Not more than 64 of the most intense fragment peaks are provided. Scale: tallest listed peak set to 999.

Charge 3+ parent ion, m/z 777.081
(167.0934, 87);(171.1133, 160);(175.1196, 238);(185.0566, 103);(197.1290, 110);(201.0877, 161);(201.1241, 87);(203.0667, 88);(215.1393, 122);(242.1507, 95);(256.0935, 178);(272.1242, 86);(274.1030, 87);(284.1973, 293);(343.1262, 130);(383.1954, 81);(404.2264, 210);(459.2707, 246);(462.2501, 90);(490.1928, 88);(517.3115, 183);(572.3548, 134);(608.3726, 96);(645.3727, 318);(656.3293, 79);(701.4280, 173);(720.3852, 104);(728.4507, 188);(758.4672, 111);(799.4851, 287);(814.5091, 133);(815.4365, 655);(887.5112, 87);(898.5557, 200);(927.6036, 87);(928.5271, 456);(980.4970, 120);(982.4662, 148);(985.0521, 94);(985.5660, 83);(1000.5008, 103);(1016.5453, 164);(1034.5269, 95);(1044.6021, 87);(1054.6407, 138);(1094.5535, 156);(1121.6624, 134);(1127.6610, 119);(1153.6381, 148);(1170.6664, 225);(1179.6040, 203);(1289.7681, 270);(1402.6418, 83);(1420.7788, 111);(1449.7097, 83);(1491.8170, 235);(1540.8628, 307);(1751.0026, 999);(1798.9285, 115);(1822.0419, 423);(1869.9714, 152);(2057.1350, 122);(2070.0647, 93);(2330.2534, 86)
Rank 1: DSASFAPLHNPAH(+57.02)LIGIAEALK
Estimated probability: 90%
Molecular formula: C105H165N29O31
Monoisotopic mass: 2328.2226 Da
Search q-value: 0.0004
Species: Enterobacter cloacae
Neutral mass: 2328.221 Da
Peak labels:
- 701.4280: y7
- 814.5091: y8
- 927.6036: y9
- 1121.6624: y10
- 1289.7681: y12
- 645.3727: y12++
- 1540.8628: y14
- 1751.0026: y16
- 1822.0419: y17
- 985.0521: y18++
- 203.0667: b2
- 274.1030: b3
- 1402.6418: b13
- 1798.9285: b17
- 1869.9714: b18
- 2070.0647: b20
- 185.0566: b2-H2O
- 256.0935: b3-H2O
- 343.1262: b4-H2O
- 490.1928: b5-H2O
- 242.1507: internal GIA
- 272.1242: internal AEA
- 284.1973: internal LIG
- 462.2501: internal PLHN

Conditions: Sample: Enterobacter cloacae. The sample was digested using trypsin. Instrument used: Q Exactive Plus. Multiply charged fragments may be listed at their singly charged m/z, since the data were charge-deconvoluted.